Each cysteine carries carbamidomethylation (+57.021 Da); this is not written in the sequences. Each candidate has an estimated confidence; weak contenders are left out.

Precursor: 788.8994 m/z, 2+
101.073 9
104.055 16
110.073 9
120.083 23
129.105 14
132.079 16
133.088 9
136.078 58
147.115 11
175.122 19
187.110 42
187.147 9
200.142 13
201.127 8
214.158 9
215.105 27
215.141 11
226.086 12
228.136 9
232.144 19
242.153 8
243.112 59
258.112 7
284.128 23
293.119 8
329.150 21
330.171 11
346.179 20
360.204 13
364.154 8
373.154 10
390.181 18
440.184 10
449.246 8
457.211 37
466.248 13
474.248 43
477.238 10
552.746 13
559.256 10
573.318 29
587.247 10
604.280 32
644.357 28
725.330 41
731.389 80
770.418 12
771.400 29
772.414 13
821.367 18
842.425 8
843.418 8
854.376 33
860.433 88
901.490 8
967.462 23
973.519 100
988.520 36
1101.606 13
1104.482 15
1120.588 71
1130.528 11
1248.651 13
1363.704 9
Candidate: DVNQFLESAVNQGR
Reliability: 99%
Modifications: none; Molecular formula: C66H105N21O24; Calculated monoisotopic mass: 1575.7641 Da; Error: +12.7 ppm; Explained intensity: 57%; Bonds covered: 12 of 13; From protein: Helicase SNF2 (CKN69_09400, A0A7Z8CYR9); Location: 171-184; Measured neutral mass: 1575.784 Da
Fragment matches:
Q immonium: 101.073
F immonium: 120.083
y1+: 175.122
a2+: 187.110
b2+: 215.105
y2+: 232.144
NQ internal: 243.112
b3+: 329.150
LES internal: 330.171
y3+: 360.204
NQF internal: 390.181
b4-NH3+: 440.184
b4+: 457.211
y4+: 474.248
FLES internal: 477.238
y5+: 573.318
b5+: 604.280
y6+: 644.357
y7+: 731.389
y8-H2O+: 842.425
y8+: 860.433
y9+: 973.519
y10+: 1120.588
y11+: 1248.651

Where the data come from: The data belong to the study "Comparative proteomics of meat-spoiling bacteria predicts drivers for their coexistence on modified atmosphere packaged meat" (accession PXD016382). Experimental condition: material: bacterial cells; medium: meat simulation medium; time: exponential growth phase. The digesting enzyme was trypsin. Precursors were fragmented using HCD; instrument: Q Exactive HF-X.